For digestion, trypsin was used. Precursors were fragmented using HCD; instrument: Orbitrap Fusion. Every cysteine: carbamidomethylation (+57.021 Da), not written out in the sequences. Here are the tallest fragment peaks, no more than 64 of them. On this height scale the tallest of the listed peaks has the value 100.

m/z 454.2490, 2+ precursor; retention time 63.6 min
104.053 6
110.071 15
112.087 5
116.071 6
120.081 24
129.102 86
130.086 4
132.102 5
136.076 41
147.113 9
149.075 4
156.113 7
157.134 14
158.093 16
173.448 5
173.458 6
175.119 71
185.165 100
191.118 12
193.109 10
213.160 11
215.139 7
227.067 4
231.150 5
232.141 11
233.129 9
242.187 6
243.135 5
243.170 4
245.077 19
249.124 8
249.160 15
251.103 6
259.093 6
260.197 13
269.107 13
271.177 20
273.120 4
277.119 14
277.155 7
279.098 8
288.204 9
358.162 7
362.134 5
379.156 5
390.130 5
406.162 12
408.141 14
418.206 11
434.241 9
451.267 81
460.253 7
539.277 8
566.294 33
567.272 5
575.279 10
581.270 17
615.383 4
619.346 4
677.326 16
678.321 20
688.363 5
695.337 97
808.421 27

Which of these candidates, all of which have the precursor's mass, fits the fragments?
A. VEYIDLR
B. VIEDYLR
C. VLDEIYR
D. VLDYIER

Candidate B, VIEDYLR.

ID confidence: 99%
Peak annotations:
185.17 a2
695.34 y5
451.27 y3
175.12 y1
136.08 Y immonium
566.29 y4
808.42 y6
271.18 y2-NH3
245.08 internal ED
158.09 y1-NH3
677.33 y5-H2O
249.16 internal YL-CO
408.14 internal EDY
213.16 b2
288.20 y2
434.24 y3-NH3
279.10 internal DY
358.16 internal IED
215.14 internal IE-CO
277.16 internal YL
251.10 internal DY-CO
112.09 R-NH3 immonium
390.13 internal EDY-H2O
243.14 internal IE
227.07 internal ED-H2O